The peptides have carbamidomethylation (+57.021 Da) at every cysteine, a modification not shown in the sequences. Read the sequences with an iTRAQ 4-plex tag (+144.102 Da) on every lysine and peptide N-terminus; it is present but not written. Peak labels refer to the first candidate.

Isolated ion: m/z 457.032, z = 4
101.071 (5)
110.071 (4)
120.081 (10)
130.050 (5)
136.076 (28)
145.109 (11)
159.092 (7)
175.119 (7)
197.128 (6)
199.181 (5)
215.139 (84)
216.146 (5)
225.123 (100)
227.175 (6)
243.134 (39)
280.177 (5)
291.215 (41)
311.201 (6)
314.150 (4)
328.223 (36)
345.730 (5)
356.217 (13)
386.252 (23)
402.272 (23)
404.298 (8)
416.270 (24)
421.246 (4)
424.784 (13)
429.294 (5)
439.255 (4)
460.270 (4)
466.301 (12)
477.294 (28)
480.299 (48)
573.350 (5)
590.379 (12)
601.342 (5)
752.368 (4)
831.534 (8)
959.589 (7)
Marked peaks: 291.215 is y1, 477.294 is y2, 590.379 is y3, 311.201 is b3 2+, 831.534 is b5, 416.270 is b5 2+, 959.589 is b6, 480.299 is b6 2+, 460.270 is y2-NH3, 573.350 is y3-NH3, 101.071 is immonium Q, 120.081 is immonium F, 136.076 is immonium Y, 159.092 is immonium W, 145.109 is intact tag
Proposed sequence: FKGPIQYIIWK
Confidence: 99%
Mods: only the fixed ones
Formula: C83[13C]9H141N18[15N]3O17
Calculated mass: 1824.1027 Da
Explained intensity: 36%
Backbone bonds with an ion: 6 of 10
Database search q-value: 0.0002

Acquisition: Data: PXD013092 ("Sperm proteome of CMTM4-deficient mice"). The analysed material came from Mus musculus. Recorded for this sample: material: sperm; itraq mix: Cmtm4 knockout and wild type. Peptides were produced with trypsin as the protease. Recorded on Q Exactive.